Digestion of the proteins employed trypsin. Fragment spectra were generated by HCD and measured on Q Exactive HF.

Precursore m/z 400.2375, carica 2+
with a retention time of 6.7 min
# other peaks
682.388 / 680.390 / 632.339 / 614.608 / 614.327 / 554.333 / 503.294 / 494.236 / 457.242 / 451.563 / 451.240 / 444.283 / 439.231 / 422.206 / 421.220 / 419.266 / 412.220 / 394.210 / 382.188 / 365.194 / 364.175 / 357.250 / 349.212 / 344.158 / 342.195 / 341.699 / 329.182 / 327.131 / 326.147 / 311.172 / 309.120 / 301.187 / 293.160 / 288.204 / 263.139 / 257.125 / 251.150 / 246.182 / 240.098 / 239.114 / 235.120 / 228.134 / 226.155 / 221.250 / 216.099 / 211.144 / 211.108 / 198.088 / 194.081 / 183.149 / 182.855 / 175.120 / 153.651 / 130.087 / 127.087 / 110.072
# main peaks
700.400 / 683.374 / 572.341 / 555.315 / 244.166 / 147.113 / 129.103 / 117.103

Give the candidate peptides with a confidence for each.
VQQSLPK, probability 0.99

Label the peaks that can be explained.
y(1)-H2O 129.103 | y(1)-NH3 130.087 | y(1) 147.113 | int LP-CO 183.149 | int QS-H2O 198.088 | b(2)-NH3 211.108 | int LP 211.144 | int QS 216.099 | y(2)-H2O 226.155 | b(2) 228.134 | y(2) 244.166 | int QQ 257.125 | int QSL-H2O 311.172 | int QQS-H2O 326.147 | int QSL 329.182 | y(6)-H2O 2+ 341.699 | int QQS 344.158 | y(3) 357.250 | y(4) 444.283 | int QQSL 457.242 | y(5)-H2O 554.333 | y(5)-NH3 555.315 | y(5) 572.341 | y(6)-H2O 682.388 | y(6)-NH3 683.374 | y(6) 700.400